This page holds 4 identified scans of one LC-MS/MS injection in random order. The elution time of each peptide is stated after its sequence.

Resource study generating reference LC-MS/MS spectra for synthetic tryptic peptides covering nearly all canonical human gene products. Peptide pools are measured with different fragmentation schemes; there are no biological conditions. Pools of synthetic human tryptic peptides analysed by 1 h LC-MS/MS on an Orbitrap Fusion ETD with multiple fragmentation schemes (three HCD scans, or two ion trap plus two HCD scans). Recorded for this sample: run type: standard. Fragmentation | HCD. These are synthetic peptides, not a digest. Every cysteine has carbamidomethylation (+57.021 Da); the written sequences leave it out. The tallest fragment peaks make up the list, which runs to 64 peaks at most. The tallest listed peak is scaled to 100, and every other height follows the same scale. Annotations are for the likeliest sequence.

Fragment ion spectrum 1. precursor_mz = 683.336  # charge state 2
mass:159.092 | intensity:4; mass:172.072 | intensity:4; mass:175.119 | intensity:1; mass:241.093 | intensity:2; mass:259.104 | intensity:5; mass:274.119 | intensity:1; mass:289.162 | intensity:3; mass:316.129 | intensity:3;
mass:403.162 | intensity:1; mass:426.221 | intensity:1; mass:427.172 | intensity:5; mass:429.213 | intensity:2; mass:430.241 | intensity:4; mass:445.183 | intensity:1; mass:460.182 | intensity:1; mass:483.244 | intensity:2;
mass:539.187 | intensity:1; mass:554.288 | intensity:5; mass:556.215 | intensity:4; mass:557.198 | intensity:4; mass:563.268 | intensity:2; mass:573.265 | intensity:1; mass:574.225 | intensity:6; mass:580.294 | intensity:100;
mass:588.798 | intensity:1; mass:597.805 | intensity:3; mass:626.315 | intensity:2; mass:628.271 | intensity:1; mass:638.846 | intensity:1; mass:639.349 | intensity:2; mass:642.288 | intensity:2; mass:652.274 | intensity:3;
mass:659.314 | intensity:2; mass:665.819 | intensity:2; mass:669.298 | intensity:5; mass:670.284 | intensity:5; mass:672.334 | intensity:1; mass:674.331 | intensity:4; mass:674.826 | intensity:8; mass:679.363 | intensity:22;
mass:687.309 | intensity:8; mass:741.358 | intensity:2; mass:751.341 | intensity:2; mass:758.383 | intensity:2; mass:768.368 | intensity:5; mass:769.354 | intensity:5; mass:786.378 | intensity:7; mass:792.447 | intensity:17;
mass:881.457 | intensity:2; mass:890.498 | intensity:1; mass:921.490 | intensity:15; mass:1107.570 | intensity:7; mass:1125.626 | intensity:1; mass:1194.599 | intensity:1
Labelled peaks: 159.092: immonium W, 172.072: b2+, 175.119: y1+, 241.093: b3-H2O+, 259.104: b3+, 274.119: SW internal, 289.162: y2+, 316.129: WE internal, 403.162: SWE internal, 426.221: y3+, 427.172: b4-H2O+, 429.213: WEL internal, 445.183: b4+, 460.182: GSWE internal, 483.244: y4+, 554.288: y9++, 556.215: b5-H2O+, 557.198: b5-NH3+, 563.268: y5-NH3+, 574.225: b5+, 580.294: y5+, 588.798: y10-H2O++, 597.805: y10++, 626.315: y11++, 659.314: a6+, 669.298: b6-H2O+, 670.284: b6-NH3+, 674.331: prec-H2O++, 674.826: prec-NH3++, 679.363: y6+, 687.309: b6+, 758.383: a7+, 768.368: b7-H2O+, 769.354: b7-NH3+, 786.378: b7+, 792.447: y7+, 921.490: y8+, 1107.570: y9+, 1194.599: y10+
Suggested sequence: NGSWELVPGHNR (confident, 99%)
Recorded at 59.4 min

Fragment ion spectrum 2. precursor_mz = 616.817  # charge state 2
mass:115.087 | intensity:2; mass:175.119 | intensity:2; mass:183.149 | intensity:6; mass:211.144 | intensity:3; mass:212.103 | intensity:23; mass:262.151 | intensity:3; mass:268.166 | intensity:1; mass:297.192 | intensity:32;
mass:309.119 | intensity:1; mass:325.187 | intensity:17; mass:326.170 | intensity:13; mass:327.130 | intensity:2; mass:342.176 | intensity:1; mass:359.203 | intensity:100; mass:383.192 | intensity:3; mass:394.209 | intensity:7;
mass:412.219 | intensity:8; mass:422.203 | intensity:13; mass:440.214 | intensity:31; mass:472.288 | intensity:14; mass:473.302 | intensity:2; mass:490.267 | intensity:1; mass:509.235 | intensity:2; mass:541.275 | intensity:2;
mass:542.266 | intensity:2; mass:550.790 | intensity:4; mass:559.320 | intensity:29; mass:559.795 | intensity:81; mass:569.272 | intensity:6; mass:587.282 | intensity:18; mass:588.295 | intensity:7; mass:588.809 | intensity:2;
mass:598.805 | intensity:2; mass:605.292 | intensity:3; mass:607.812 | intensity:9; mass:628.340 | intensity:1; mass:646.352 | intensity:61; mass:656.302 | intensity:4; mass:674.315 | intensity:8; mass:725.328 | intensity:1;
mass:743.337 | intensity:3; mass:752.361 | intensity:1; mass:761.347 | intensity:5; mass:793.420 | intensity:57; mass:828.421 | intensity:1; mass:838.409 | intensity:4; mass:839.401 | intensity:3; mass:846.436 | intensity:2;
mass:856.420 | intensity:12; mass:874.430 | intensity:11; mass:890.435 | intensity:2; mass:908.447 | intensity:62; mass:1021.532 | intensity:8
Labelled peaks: 175.119: y1+, 183.149: PL-CO internal, 211.144: PL internal, 212.103: b3+, 262.151: y2+, 268.166: GPL internal, 297.192: a4+, 325.187: b4+, 326.170: PLD internal, 342.176: y3-NH3+, 359.203: y3+, 383.192: GPLD internal, 412.219: a5+, 422.203: b5-H2O+, 440.214: b5+, 472.288: y4+, 550.790: y10-H2O++, 559.320: y5+, 559.795: y10++, 569.272: b6-H2O+, 587.282: b6+, 607.812: prec-H2O++, 628.340: y6-H2O+, 646.352: y6+, 656.302: b7-H2O+, 674.315: b7+, 743.337: b8-H2O+, 761.347: b8+, 793.420: y7+, 846.436: a9+, 856.420: b9-H2O+, 874.430: b9+, 890.435: y8-H2O+, 908.447: y8+, 1021.532: y9+
Suggested sequence: GGPLDFSSIPSR (confident, 99%)
Recorded at 41.9 min

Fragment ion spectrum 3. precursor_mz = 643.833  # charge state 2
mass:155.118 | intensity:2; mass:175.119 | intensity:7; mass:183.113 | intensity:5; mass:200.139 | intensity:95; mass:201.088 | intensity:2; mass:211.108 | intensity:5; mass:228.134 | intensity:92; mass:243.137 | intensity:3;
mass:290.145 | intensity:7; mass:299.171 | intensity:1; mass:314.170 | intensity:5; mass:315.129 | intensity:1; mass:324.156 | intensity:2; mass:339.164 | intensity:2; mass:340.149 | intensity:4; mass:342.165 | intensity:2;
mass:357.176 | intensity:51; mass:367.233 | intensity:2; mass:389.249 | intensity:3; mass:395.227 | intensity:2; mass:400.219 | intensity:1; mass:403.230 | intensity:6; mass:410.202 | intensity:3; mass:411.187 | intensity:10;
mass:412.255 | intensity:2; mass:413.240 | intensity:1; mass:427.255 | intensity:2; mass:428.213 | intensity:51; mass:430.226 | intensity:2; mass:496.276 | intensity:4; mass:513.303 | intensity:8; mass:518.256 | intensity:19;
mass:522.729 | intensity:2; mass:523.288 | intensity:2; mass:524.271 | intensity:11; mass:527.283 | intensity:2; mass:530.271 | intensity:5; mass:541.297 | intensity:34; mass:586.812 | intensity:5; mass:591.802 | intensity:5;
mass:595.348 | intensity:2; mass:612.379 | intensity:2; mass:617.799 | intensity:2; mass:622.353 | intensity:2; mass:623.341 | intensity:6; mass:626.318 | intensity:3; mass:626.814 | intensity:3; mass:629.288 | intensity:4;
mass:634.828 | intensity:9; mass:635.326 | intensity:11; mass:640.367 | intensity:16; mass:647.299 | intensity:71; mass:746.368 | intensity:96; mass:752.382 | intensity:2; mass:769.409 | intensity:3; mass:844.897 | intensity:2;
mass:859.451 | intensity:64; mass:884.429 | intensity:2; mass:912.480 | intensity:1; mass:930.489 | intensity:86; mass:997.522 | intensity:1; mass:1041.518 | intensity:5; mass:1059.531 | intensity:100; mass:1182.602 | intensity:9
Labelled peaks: 175.119: y1+, 200.139: a2+, 201.088: EA internal, 211.108: b2-NH3+, 228.134: b2+, 290.145: y2+, 314.170: LEA internal, 324.156: y5++, 339.164: b3-H2O+, 340.149: b3-NH3+, 357.176: b3+, 400.219: a4+, 403.230: y3+, 410.202: b4-H2O+, 411.187: b4-NH3+, 413.240: EALV internal, 427.255: LEAL internal, 428.213: b4+, 430.226: y7++, 513.303: a5+, 518.256: y4+, 523.288: b5-H2O+, 524.271: b5-NH3+, 530.271: y9++, 541.297: b5+, 586.812: y10++, 622.353: b6-H2O+, 623.341: b6-NH3+, 629.288: y5-H2O+, 634.828: prec-H2O++, 635.326: prec-H2O++ 13C, 640.367: b6+, 647.299: y5+, 746.368: y6+, 752.382: b7-NH3+, 769.409: b7+, 859.451: y7+, 884.429: b8+, 912.480: y8-H2O+, 930.489: y8+, 997.522: b9+, 1041.518: y9-H2O+, 1059.531: y9+
Suggested sequence: NLEALVEDIDR (confident, 99%)
Recorded at 50.8 min

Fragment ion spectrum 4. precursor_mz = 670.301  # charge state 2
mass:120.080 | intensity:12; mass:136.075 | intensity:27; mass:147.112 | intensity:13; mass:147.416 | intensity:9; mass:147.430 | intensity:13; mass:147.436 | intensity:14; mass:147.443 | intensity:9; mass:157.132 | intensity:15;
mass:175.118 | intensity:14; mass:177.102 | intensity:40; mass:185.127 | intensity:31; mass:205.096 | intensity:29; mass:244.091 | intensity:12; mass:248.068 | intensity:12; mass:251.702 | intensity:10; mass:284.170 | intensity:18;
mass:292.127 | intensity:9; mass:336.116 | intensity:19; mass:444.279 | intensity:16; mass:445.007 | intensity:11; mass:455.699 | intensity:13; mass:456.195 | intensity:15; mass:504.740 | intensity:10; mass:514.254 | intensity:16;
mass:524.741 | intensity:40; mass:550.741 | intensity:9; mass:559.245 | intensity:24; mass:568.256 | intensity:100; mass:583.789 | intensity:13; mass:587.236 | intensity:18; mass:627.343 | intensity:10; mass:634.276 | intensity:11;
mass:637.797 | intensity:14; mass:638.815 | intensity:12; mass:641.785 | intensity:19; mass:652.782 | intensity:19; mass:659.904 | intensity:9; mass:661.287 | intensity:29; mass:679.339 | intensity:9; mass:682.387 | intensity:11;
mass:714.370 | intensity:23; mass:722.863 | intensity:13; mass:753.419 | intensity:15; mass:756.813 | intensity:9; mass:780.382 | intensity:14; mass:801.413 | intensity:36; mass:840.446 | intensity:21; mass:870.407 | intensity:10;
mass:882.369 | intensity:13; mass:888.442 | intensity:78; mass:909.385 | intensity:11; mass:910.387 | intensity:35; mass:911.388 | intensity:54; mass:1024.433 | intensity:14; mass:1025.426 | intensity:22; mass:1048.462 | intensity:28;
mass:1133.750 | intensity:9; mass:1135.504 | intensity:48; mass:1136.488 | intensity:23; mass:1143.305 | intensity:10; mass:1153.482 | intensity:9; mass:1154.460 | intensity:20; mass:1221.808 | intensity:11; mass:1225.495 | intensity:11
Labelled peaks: 120.080: immonium F, 147.112: y1+, 177.102: a2+, 205.096: b2+, 248.068: SC internal, 284.170: y2+, 292.127: b3+, 514.254: y4+, 524.741: y9++, 559.245: y10-H2O++, 568.256: y10++, 627.343: y5+, 641.785: y11++, 661.287: prec-H2O++, 714.370: y6+, 801.413: y7+, 888.442: y8+, 909.385: b9-H2O+, 1048.462: y9+, 1135.504: y10+
Suggested sequence: GFSCSSSLTEHK (confident, 99%)
Recorded at 22.5 min